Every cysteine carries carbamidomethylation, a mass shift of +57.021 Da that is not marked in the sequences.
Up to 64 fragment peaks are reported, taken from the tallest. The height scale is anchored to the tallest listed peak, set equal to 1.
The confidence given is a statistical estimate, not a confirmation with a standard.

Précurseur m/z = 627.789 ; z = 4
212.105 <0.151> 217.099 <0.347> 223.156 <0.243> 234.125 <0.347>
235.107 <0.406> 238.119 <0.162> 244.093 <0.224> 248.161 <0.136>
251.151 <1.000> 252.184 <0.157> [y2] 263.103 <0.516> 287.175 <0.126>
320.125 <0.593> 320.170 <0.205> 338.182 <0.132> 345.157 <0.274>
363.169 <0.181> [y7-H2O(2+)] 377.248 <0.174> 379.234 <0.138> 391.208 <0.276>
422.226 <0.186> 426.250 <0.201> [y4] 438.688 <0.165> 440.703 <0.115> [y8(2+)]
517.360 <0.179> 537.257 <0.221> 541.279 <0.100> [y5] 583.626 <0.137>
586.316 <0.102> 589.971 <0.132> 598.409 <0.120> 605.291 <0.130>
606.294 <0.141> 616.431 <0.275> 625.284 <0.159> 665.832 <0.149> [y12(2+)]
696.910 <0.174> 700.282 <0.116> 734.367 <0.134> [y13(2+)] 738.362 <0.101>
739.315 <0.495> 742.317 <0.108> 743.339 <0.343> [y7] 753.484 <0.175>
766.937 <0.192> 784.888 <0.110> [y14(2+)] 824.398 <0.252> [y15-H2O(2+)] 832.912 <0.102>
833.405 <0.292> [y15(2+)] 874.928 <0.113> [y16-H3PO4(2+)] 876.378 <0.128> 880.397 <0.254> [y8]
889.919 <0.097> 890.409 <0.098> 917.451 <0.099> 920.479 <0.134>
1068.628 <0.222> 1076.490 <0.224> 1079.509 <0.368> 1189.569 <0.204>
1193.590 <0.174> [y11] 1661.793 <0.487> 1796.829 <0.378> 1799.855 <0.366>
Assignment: AIFDGAST[Phospho]PTHHLSLHSDDSSTK[Label:2H(4)]
Confidence: high
Close rivals: AIFDGAS[Phospho]TPTHHLSLHSDDSSTK[Label:2H(4)], very low
Modified residues: phosphorylation on T8 and a SILAC label on K23
Chemical formula: C103H155[2H]4N30O41P
Calculated monoisotopic mass: 2507.1268 Da
Share of listed intensity explained: 18%
Cleavages seen: 10 of 22
Taxon: Homo sapiens
Order taken from the database: A1-T8, L13-L15, S17-D18, T22-K23

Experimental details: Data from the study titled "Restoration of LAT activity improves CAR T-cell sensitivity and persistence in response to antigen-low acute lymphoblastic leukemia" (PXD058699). Species of origin: Homo sapiens. Protein cleavage by trypsin. Run on Q Exactive HF-X. Fragment m/z values are singly charged equivalents where a charge could be assigned, and as recorded otherwise.